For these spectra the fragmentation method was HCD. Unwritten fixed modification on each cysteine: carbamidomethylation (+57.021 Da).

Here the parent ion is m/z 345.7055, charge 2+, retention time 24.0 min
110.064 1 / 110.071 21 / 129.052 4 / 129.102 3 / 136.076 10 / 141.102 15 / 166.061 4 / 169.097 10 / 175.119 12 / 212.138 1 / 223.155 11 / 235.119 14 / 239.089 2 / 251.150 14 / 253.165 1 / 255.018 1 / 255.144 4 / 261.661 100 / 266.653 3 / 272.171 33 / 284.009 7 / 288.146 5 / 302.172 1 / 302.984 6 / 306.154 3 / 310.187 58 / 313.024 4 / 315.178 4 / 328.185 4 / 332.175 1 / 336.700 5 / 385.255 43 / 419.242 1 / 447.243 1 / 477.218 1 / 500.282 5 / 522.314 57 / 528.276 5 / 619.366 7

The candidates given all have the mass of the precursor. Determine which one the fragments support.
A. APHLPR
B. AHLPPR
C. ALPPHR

A

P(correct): 98%
Interpreted peaks:
| m/z | ion |
|---|---|
| 110.071 | Imm-H |
| 141.102 | a2 |
| 169.097 | b2 |
| 175.119 | y1 |
| 223.155 | internal-HL-CO |
| 235.119 | internal-PH |
| 251.150 | internal-HL |
| 255.144 | y2-NH3 |
| 261.661 | y4++ |
| 272.171 | y2 |
| 288.146 | b3-H2O |
| 306.154 | b3 |
| 310.187 | y5++ |
| 336.700 | precursor-H2O++ |
| 385.255 | y3 |
| 419.242 | b4 |
| 522.314 | y4 |
| 619.366 | y5 |